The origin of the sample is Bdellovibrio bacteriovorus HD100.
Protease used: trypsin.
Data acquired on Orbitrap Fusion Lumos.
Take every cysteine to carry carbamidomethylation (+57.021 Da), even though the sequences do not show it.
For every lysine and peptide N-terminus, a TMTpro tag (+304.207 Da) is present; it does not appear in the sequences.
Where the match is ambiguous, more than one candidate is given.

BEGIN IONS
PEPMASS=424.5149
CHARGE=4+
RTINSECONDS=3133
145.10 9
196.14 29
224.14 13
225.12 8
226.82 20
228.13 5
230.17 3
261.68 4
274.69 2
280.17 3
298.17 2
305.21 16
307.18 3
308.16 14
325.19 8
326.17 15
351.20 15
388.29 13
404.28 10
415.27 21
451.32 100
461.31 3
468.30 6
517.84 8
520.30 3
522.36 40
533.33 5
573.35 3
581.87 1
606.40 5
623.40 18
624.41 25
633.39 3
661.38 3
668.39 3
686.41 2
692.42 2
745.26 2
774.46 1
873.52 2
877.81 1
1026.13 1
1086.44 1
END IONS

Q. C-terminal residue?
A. Lysine, written K.

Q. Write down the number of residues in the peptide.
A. The peptide has 9 residues.

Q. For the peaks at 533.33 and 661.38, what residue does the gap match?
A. The gap is 128.05, which matches glutamine (Q), residue mass 128.06.

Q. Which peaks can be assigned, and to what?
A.
m/z 451.32: y(1) +K
m/z 468.30: y(5) 2+
m/z 517.84: y(6) 2+ +V
m/z 581.87: y(7) 2+ +Q
m/z 404.28: b(1) +V
m/z 533.33: b(2) +E
m/z 661.38: b(3) +Q
m/z 573.35: y(7)-NH3 2+
m/z 633.39: a(3)
m/z 305.21: tag ion

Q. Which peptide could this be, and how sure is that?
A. VEQVTNLRK
Conf.: very strong, 99%
Also possible: none in contention

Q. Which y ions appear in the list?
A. y1, y5, y6 and y7.

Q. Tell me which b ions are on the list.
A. b1, b2 and b3.

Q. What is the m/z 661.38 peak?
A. Peak at m/z 661.38, assigned b(3): the first 3 residues (VEQ), charge 1+.